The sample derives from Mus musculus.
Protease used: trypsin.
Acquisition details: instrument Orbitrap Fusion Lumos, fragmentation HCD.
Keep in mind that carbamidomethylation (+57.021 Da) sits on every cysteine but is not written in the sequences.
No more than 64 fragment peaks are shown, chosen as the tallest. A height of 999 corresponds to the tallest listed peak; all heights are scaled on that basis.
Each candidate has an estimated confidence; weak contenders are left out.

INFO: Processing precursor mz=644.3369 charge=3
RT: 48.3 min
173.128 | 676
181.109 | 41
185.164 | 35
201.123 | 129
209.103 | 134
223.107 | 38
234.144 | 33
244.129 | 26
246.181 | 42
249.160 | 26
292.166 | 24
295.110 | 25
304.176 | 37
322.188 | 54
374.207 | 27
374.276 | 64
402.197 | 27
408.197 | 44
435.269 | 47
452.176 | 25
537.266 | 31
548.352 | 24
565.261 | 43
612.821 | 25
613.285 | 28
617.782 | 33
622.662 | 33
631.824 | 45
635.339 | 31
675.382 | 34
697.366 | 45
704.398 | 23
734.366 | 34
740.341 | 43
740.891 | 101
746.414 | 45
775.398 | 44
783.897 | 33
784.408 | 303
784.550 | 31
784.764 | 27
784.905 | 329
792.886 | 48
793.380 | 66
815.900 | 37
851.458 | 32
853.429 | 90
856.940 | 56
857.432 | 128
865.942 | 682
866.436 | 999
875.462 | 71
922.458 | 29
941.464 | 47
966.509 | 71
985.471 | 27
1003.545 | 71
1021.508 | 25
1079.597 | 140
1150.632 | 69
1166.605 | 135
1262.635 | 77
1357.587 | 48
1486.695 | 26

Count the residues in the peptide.
A total of 16 residues.

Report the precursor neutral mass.
1929.989 Da, where the mass equals 3 times (m/z − 1.00728).

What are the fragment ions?
246.18 → y2 +VK
374.28 → y3 +K
675.38 → y5 +WD
746.41 → y6 +A
875.46 → y7 +E
1003.55 → y8 +K
1166.61 → y9 +Y
740.89 → y12^2+ +SNI
784.41 → y13^2+ +S
865.94 → y14^2+ +Y
201.12 → b2 +SL
775.40 → y13-H2O^2+
856.94 → y14-H2O^2+
857.43 → y14-NH3^2+
173.13 → a2
244.13 → int. DK
292.17 → int. YK
402.20 → int. SSNI
452.18 → int. YSSN
784.91 → y13^2+ isotope

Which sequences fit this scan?
SLYSSNIYKEAWDKVK
Probability: 0.99
Apparently also in the isolation window: HALIIYDDLSK/2 at m/z 644.35, with b2 209.10, y2 234.14, b3 322.19, b4 435.27, b5 548.35, y6 740.34, y7 853.43, y8 966.51, y9 1079.60, y10 1150.63